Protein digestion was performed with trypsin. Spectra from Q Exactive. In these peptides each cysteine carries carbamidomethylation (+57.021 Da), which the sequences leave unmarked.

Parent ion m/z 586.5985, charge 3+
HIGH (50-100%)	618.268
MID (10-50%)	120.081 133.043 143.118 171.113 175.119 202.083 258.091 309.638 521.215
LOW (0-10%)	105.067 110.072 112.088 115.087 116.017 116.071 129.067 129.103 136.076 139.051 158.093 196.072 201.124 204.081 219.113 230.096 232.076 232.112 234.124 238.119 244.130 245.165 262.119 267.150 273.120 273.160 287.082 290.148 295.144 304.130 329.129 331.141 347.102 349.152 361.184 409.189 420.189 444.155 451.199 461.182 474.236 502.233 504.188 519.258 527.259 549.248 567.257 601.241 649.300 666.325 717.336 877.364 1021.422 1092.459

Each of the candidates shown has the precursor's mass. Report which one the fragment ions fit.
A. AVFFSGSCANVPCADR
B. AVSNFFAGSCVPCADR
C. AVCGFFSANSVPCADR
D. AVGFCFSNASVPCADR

B, which is AVSNFFAGSCVPCADR. Count the b and y ions that match: 8 for A, 13 for B, 9 for C and 8 for D.

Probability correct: 99%
Peaks accounted for:
mz,ion
112.088,imm(R-NH3)
120.081,imm(F)
129.067,int. AG
133.043,imm(C(cam))
143.118,a2
158.093,y1-NH3
171.113,b2
175.119,y1
202.083,int. SN
204.081,int. CA-CO
219.113,int. FA
230.096,int. PC-CO
232.076,int. CA
234.124,int. NF-CO
258.091,int. PC
262.119,int. NF
267.150,int. FF-CO
273.120,y2-NH3
290.148,y2
295.144,int. FF
309.638,y5++
329.129,int. PCA
331.141,int. SNF-H2O
347.102,int. CAD
349.152,int. SNF
361.184,y3
409.189,int. NFF
444.155,int. PCAD
502.233,b5-NH3
504.188,y4-NH3
519.258,b5
521.215,y4
601.241,y5-NH3
618.268,y5
649.300,b6-NH3
666.325,b6
717.336,y6
877.364,y7
1021.422,y9
1092.459,y10